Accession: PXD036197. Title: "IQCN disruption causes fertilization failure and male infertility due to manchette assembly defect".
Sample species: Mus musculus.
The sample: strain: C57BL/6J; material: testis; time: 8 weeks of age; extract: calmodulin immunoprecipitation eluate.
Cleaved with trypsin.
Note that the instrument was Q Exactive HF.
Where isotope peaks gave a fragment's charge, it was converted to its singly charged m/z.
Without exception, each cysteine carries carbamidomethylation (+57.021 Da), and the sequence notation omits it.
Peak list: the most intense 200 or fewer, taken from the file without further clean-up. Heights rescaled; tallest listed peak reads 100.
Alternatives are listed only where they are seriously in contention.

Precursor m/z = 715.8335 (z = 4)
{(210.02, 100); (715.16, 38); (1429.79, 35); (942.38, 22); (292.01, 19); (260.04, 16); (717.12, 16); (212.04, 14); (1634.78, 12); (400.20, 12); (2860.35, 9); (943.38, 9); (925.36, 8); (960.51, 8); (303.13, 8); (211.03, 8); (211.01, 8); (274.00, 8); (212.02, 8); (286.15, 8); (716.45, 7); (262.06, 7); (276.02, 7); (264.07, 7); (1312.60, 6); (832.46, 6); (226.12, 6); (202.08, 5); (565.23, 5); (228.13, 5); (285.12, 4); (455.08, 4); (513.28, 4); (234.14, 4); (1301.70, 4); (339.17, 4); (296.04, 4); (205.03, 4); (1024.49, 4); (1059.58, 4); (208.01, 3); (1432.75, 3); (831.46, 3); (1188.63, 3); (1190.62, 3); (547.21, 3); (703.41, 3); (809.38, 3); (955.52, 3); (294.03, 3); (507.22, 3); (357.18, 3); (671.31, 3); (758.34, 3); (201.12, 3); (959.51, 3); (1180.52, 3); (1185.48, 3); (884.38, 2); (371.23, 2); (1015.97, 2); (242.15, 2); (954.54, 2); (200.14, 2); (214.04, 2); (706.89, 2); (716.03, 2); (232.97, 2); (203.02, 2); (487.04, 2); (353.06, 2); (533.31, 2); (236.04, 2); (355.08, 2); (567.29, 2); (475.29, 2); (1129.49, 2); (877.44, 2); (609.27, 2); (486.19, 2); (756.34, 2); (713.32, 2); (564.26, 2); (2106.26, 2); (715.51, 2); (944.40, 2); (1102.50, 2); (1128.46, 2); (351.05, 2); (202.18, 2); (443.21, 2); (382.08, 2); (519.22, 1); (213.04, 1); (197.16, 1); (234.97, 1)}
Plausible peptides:
1. LNEHDFQEAAAPPQPLSEQSSADNHK [highly likely, 90%]
Theoretical neutral mass: 2859.3060 Da | From protein: Coiled-coil domain-containing protein 160 (Ccdc160, Q3UYG1) | Protein positions: 17-42 | Termini: one end was not made by the enzyme
Fragment assignments: [(1634.78, "y15"), (1312.60, "y12"), (228.13, "b2"), (339.17, "b3-H2O"), (809.38, "y15-NH3²⁺"), (507.22, "b8²⁺"), (357.18, "b3"), (671.31, "y6"), (758.34, "y7"), (884.38, "b7"), (200.14, "a2"), (609.27, "b5"), (756.34, "b6"), (1102.50, "y10")]